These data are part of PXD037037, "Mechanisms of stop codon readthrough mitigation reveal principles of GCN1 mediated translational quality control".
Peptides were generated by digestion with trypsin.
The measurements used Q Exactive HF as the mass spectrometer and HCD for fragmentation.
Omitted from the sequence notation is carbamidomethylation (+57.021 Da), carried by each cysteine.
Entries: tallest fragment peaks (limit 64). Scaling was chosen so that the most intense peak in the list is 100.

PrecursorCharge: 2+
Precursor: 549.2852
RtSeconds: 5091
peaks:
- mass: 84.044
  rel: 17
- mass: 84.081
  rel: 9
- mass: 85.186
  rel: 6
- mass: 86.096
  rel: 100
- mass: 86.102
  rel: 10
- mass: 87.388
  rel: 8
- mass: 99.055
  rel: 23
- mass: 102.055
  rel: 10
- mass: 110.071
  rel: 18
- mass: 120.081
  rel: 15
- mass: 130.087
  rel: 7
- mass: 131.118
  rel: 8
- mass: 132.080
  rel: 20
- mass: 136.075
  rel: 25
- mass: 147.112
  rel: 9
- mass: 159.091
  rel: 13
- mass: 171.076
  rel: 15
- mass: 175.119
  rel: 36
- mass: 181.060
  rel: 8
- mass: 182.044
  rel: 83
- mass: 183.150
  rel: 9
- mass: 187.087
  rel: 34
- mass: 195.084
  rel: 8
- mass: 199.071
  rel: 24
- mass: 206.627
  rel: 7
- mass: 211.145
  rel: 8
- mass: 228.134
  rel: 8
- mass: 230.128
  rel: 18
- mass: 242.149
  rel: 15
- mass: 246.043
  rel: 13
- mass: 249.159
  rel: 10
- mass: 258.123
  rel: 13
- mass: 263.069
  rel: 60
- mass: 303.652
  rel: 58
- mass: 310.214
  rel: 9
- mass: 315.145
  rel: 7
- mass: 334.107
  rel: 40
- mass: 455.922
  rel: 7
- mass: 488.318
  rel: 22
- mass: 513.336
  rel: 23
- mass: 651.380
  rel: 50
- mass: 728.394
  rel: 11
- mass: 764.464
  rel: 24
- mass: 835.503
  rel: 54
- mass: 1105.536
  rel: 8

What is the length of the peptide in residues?
Residue count: 9.

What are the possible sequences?
DM(ox)ALYSLLR - 99%

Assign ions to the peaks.
86.096 [immonium L/I]; 136.075 [immonium Y]; 175.119 [y1+]; 199.071 [b2-CH4SO+]; 263.069 [b2+]; 334.107 [b3+]; 488.318 [y4+]; 651.380 [y5+]; 764.464 [y6+]; 835.503 [y7+]

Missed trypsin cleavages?
Count: 0.

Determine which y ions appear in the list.
y1, y4, y5, y6 and y7.

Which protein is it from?
GPI-N-acetylgalactosamine transferase PGAP4 (PGAP4, Q9BRR3, Homo sapiens), residues 363 to 371.